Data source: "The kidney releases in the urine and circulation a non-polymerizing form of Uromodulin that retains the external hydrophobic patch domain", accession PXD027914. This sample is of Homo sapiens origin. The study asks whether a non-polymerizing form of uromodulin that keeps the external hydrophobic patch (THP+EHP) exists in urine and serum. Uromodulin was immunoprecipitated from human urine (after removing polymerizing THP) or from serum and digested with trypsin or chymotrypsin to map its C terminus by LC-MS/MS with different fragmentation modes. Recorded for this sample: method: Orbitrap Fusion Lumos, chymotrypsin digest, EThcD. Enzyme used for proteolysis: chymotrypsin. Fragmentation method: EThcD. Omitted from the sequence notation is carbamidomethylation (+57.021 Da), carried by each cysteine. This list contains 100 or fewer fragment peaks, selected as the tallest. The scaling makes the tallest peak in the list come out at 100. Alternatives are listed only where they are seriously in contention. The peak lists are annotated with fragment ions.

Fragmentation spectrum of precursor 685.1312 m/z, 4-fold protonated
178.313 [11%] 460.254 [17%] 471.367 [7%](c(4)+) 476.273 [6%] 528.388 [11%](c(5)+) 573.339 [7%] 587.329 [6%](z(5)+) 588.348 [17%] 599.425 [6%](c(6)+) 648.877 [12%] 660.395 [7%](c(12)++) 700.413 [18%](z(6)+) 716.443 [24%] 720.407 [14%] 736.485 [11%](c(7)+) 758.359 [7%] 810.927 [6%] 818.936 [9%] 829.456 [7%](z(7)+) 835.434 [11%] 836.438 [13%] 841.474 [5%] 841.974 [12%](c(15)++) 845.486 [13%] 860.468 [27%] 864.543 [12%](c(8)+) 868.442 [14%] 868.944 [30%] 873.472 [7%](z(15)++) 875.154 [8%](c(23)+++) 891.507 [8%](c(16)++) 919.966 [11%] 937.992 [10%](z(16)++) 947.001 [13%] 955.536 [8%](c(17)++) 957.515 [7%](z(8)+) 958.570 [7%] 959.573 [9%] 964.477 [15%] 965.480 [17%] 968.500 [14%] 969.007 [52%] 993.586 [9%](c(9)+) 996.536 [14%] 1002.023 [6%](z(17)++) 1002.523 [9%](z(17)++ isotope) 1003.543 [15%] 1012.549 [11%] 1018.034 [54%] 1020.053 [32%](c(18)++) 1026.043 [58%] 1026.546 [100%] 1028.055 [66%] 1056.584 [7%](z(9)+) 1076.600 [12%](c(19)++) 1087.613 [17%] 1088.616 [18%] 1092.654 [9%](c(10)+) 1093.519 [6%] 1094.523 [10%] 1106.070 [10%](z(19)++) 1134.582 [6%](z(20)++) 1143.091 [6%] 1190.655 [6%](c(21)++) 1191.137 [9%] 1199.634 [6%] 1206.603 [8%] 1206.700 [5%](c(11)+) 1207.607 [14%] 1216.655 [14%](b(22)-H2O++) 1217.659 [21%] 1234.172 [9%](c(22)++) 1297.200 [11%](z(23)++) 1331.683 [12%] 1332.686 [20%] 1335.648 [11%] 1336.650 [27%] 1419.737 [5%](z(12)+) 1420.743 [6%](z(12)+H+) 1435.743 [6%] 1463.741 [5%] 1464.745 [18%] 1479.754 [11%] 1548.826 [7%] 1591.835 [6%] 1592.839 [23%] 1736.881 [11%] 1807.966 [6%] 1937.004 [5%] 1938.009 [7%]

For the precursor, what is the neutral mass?
2736.496 Da; that is (m/z − 1.00728) times 4.

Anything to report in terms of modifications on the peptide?
None to report.

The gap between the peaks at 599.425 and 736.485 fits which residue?
It works out to 137.060, which fits histidine (H) (residue mass 137.059).

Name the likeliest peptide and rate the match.
KVILGAHQEVNLEPHVQEIEVSRL, 99%

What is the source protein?
Plasminogen (PLG, P00747), residues 634 to 657.

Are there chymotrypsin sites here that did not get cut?
The number of missed sites is 2: after L4 and L12.

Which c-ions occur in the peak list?
c4, c5, c6, c7, c8, c9, c10, c11, c12, c15, c16, c17, c18, c19, c21, c22 and c23.

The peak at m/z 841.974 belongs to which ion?
The peak at m/z 841.974 is c(15)++: the first 15 residues (KVILGAHQEVNLEPH), charge 2+.